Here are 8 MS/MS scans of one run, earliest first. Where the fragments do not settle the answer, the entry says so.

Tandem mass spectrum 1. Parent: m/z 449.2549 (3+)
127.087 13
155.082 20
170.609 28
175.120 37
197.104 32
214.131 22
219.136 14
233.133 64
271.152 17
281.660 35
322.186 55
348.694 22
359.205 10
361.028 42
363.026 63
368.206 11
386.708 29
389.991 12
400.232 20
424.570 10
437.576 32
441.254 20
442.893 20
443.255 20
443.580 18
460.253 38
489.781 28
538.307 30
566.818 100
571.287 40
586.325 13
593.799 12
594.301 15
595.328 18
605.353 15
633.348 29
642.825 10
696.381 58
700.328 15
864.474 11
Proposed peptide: GRGPPPAPRPTSR (firm)
Modified residues: none; Elemental formula: C57H96N22O16; Organism: Homo sapiens; Order not fixed by the main ion series: G1-R2, P8-R9, P10-S12
What each peak is:
127.087 13 int GP-CO
155.082 20 int GP
170.609 28 ?
175.120 37 y1
197.104 32 b2-NH3
214.131 22 b2
219.136 14 ?
233.133 64 b5++
271.152 17 b3
281.660 35 b6++
322.186 55 ?
348.694 22 y6-NH3++
359.205 10 y10+++
361.028 42 ?
363.026 63 ?
368.206 11 b4
386.708 29 ?
389.991 12 ?
400.232 20 ?
424.570 10 ?
437.576 32 ?
441.254 20 y8++
442.893 20 ?
443.255 20 precursor-H2O+++
443.580 18 precursor-NH3+++
460.253 38 y4
489.781 28 y9++
538.307 30 y10++
566.818 100 y11++
571.287 40 ?
586.325 13 b12++
593.799 12 ?
594.301 15 ?
595.328 18 ?
605.353 15 a7
633.348 29 b7
642.825 10 ?
696.381 58 y6-NH3
700.328 15 ?
864.474 11 y8-NH3

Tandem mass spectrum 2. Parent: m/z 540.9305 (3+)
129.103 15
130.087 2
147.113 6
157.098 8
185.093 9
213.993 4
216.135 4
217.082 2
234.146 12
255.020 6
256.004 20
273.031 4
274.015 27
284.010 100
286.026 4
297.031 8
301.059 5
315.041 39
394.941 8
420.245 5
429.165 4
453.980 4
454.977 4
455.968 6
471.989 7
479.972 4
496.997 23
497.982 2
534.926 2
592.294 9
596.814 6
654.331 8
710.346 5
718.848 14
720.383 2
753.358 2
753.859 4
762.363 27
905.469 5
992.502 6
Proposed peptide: PSEDSLSGQKGDSVSK (firm)
Modified residues: none; Elemental formula: C65H109N19O29; Organism: Homo sapiens; Order not fixed by the main ion series: S5-L6, G8-Q9, G11-D12, S13-V14
What each peak is:
129.103 15 y1-H2O
130.087 2 y1-NH3
147.113 6 y1
157.098 8 a2
185.093 9 b2
213.993 4 ?
216.135 4 y2-H2O
217.082 2 ?
234.146 12 y2
255.020 6 ?
256.004 20 ?
273.031 4 ?
274.015 27 ?
284.010 100 ?
286.026 4 ?
297.031 8 ?
301.059 5 ?
315.041 39 ?
394.941 8 ?
420.245 5 y4
429.165 4 b4
453.980 4 ?
454.977 4 ?
455.968 6 ?
471.989 7 ?
479.972 4 ?
496.997 23 ?
497.982 2 ?
534.926 2 precursor-H2O+++
592.294 9 y6
596.814 6 y12++
654.331 8 y13++
710.346 5 ?
718.848 14 y14++
720.383 2 y7
753.358 2 y15-H2O++
753.859 4 y15-NH3++
762.363 27 y15++
905.469 5 y9
992.502 6 y10

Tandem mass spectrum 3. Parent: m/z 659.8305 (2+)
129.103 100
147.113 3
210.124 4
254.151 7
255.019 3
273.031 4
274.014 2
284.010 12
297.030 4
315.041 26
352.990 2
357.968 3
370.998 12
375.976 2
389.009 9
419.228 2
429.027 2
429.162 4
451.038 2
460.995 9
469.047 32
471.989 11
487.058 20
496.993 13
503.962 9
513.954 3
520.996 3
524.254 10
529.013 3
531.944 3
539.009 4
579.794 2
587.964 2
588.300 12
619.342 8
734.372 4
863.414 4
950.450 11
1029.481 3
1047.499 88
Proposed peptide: (ac)-TKPSEDSLSGQK (firm)
Modified residues: acetylation on the N-terminus; Elemental formula: C54H91N15O23; Organism: Homo sapiens; Order not fixed by the main ion series: S7-L8, S9-Q11
What each peak is:
129.103 100 y1-H2O
147.113 3 y1
210.124 4 ?
254.151 7 b2-H2O
255.019 3 ?
273.031 4 ?
274.014 2 ?
284.010 12 ?
297.030 4 ?
315.041 26 ?
352.990 2 ?
357.968 3 ?
370.998 12 ?
375.976 2 ?
389.009 9 ?
419.228 2 y4
429.027 2 ?
429.162 4 int PSED
451.038 2 ?
460.995 9 ?
469.047 32 ?
471.989 11 ?
487.058 20 ?
496.993 13 ?
503.962 9 ?
513.954 3 ?
520.996 3 ?
524.254 10 y10++
529.013 3 ?
531.944 3 ?
539.009 4 ?
579.794 2 y11-NH3++
587.964 2 ?
588.300 12 y11++
619.342 8 y6
734.372 4 y7
863.414 4 y8
950.450 11 y9
1029.481 3 y10-H2O
1047.499 88 y10

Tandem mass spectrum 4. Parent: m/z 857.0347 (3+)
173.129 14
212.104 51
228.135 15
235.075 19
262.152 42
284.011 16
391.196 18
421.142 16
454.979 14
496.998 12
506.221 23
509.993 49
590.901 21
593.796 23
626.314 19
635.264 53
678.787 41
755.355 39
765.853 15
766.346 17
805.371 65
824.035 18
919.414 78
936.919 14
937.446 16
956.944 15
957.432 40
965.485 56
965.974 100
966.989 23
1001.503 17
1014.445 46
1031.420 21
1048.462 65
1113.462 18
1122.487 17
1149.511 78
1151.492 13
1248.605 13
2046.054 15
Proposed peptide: TVM(ox)DGGLESDGPNMTENGLEDESR (tentative) or TVMDGGLESDGPNM(ox)TENGLEDESR (speculative)
Organism: Homo sapiens
What each peak is under the best match:
173.129 14 a2
212.104 51 ?
228.135 15 int GGL
235.075 19 ?
262.152 42 y2
284.011 16 ?
391.196 18 y3
421.142 16 ?
454.979 14 ?
496.998 12 ?
506.221 23 y4
509.993 49 ?
590.901 21 ?
593.796 23 ?
626.314 19 b7-CH4SO
635.264 53 y5
678.787 41 ?
755.355 39 b8-CH4SO
765.853 15 ?
766.346 17 ?
805.371 65 y7
824.035 18 ?
919.414 78 y8
936.919 14 ?
937.446 16 ?
956.944 15 ?
957.432 40 ?
965.485 56 ?
965.974 100 ?
966.989 23 ?
1001.503 17 ?
1014.445 46 b11-CH4SO
1031.420 21 y9-NH3
1048.462 65 y9
1113.462 18 ?
1122.487 17 ?
1149.511 78 y10
1151.492 13 ?
1248.605 13 ?
2046.054 15 ?

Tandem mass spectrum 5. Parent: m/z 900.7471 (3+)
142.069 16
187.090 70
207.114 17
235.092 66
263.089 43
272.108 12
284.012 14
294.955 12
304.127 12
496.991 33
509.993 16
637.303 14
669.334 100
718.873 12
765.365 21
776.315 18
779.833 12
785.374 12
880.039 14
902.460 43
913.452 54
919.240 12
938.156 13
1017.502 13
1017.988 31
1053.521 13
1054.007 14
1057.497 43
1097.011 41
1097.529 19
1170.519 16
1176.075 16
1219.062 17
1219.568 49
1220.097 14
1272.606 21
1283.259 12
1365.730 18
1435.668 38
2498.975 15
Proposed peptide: MMSSASAAGTQ(deam)QIYSQGSPFPSGHSGK (tentative) or MMSSASAAGTQQ(deam)IYSQGSPFPSGHSGK (tentative)
Organism: Homo sapiens
What each peak is under the best match:
142.069 16 ?
187.090 70 ?
207.114 17 ?
235.092 66 a2
263.089 43 b2
272.108 12 ?
284.012 14 ?
294.955 12 ?
304.127 12 ?
496.991 33 ?
509.993 16 ?
637.303 14 ?
669.334 100 y7
718.873 12 ?
765.365 21 ?
776.315 18 b9-H2O
779.833 12 ?
785.374 12 ?
880.039 14 ?
902.460 43 ?
913.452 54 y9
919.240 12 ?
938.156 13 ?
1017.502 13 ?
1017.988 31 y20++
1053.521 13 ?
1054.007 14 ?
1057.497 43 y11
1097.011 41 y22++
1097.529 19 ?
1170.519 16 ?
1176.075 16 ?
1219.062 17 ?
1219.568 49 y25++
1220.097 14 ?
1272.606 21 y13
1283.259 12 ?
1365.730 18 ?
1435.668 38 y14
2498.975 15 ?

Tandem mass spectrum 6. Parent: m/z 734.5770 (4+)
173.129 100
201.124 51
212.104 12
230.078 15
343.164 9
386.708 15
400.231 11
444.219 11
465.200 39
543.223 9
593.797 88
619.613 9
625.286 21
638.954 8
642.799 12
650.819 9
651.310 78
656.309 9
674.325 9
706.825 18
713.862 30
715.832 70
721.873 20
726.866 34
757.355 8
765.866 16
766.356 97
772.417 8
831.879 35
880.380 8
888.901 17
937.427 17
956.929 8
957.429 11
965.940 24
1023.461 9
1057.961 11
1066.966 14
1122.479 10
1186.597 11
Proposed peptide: TVMDGGLESDGPNMTEN(deam)GLEDESRPQR (firm)
Modified residues: deamidation on N17; Elemental formula: C116H187N35O50S2; Organism: Homo sapiens; Order not fixed by the main ion series: T1-V2, M3-L7, G18-E20, E22-R24, P25-R27
What each peak is:
173.129 100 a2
201.124 51 b2
212.104 12 int PN
230.078 15 int DGG
343.164 9 int DGGL
386.708 15 y6++
400.231 11 y3
444.219 11 y7++
465.200 39 ?
543.223 9 b6-H2O
593.797 88 y10++
619.613 9 ?
625.286 21 y16+++
638.954 8 ?
642.799 12 y11-NH3++
650.819 9 ?
651.310 78 y11++
656.309 9 b7-H2O
674.325 9 b7
706.825 18 y12-H2O++
713.862 30 ?
715.832 70 y12++
721.873 20 ?
726.866 34 ?
757.355 8 y13-H2O++
765.866 16 ?
766.356 97 y13++
772.417 8 y6
831.879 35 y14++
880.380 8 y15-NH3++
888.901 17 y15++
937.427 17 y16++
956.929 8 y17-H2O++
957.429 11 y17-NH3++
965.940 24 y17++
1023.461 9 y18++
1057.961 11 y19-H2O++
1066.966 14 y19++
1122.479 10 y20-H2O++
1186.597 11 y10

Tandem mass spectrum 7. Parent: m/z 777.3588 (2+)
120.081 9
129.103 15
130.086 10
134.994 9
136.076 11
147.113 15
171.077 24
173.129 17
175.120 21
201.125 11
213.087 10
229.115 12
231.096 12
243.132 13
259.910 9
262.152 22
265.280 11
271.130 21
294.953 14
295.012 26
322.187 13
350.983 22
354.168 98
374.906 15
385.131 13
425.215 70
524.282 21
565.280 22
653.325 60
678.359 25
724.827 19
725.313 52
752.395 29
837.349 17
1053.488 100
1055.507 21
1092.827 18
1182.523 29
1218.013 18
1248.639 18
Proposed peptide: (ac)-EISEGDEVEVYSR (firm)
Modified residues: acetylation on the N-terminus; Elemental formula: C65H100N16O28; Organism: Homo sapiens; Order not fixed by the main ion series: E1-S3, G5-E7
What each peak is:
120.081 9 ?
129.103 15 ?
130.086 10 ?
134.994 9 ?
136.076 11 immonium Y
147.113 15 ?
171.077 24 ?
173.129 17 int IS-CO
175.120 21 y1
201.125 11 int IS
213.087 10 ?
229.115 12 ?
231.096 12 ?
243.132 13 ?
259.910 9 ?
262.152 22 y2
265.280 11 ?
271.130 21 ?
294.953 14 ?
295.012 26 ?
322.187 13 ?
350.983 22 ?
354.168 98 b3-H2O
374.906 15 ?
385.131 13 ?
425.215 70 y3
524.282 21 y4
565.280 22 ?
653.325 60 y5
678.359 25 ?
724.827 19 ?
725.313 52 ?
752.395 29 y6
837.349 17 ?
1053.488 100 y9
1055.507 21 ?
1092.827 18 ?
1182.523 29 y10
1218.013 18 ?
1248.639 18 ?

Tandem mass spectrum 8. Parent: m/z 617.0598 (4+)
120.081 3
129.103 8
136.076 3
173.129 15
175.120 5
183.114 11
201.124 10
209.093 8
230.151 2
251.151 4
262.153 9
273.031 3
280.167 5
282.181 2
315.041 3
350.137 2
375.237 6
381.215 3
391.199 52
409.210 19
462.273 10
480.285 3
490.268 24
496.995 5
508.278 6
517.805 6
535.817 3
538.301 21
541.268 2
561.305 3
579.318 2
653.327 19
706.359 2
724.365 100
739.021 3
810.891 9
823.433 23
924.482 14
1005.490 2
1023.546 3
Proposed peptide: GN(deam)RTDGSISGDRQPVTVADYISR (tentative) or GNRTDGSISGDRQ(deam)PVTVADYISR (speculative)
Organism: Homo sapiens
What each peak is under the best match:
120.081 3 ?
129.103 8 ?
136.076 3 immonium Y
173.129 15 int SI-CO
175.120 5 y1
183.114 11 int SI-H2O
201.124 10 int SI
209.093 8 ?
230.151 2 ?
251.151 4 ?
262.153 9 y2
273.031 3 ?
280.167 5 ?
282.181 2 ?
315.041 3 ?
350.137 2 int ADY
375.237 6 y3
381.215 3 ?
391.199 52 ?
409.210 19 ?
462.273 10 ?
480.285 3 ?
490.268 24 ?
496.995 5 ?
508.278 6 ?
517.805 6 ?
535.817 3 ?
538.301 21 y4
541.268 2 ?
561.305 3 ?
579.318 2 ?
653.327 19 y5
706.359 2 y6-H2O
724.365 100 y6
739.021 3 ?
810.891 9 ?
823.433 23 y7
924.482 14 y8
1005.490 2 ?
1023.546 3 y9

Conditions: The specimen is from Homo sapiens. Cleaved with trypsin. The method of fragmentation was HCD.